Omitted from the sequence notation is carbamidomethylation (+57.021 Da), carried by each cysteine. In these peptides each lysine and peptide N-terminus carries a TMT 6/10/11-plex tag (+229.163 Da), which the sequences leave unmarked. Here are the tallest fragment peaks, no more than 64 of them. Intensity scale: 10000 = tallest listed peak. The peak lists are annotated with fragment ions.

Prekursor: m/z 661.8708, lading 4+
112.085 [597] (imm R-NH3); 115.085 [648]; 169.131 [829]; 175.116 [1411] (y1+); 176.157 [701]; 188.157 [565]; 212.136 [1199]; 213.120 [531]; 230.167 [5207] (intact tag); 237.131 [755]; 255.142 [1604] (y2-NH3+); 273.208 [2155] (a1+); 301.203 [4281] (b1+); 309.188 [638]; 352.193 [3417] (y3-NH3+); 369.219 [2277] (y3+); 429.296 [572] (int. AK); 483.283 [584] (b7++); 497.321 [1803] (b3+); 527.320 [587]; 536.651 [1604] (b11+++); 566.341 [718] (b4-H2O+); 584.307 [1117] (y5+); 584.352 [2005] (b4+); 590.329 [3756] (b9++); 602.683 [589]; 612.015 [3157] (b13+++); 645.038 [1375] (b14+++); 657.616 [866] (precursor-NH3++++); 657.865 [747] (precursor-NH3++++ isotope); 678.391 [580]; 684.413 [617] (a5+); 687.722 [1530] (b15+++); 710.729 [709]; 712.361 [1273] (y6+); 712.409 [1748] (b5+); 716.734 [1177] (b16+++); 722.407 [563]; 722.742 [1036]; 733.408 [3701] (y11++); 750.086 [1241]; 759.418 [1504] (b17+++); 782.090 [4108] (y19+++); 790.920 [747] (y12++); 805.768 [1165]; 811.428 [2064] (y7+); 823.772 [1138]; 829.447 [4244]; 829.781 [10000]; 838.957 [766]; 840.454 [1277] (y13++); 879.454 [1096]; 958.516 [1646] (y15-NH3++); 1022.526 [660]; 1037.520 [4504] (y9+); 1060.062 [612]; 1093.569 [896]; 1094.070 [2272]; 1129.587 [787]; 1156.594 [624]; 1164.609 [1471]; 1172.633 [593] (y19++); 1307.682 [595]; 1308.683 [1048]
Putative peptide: APVSQPRVDAKPEVQSQPPR
Assignment confidence: very high
Other contenders: n/a
Modified residues: only the fixed ones
Molecular formula: C110[13C]8H196N32[15N]2O34
Calculated mass: 2643.4862 Da
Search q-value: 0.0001
Protein match: Ras GTPase-activating protein-binding protein 2 (G3bp2, P97379)
Protein positions: 271-290
Species: Mus musculus
Order not shown by the fragments: P2-V3, P6-R7, A10-K11, P12-E13

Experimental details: Organism of origin: Mus musculus. Recorded for this sample: run type: fraction series; material: striatum; mixed conditions: vehicle + L-dopa and sitagliptin + L-dopa; fraction: fraction 01. Peptides were produced with trypsin as the protease. Instrument: Orbitrap Exploris 240, HCD.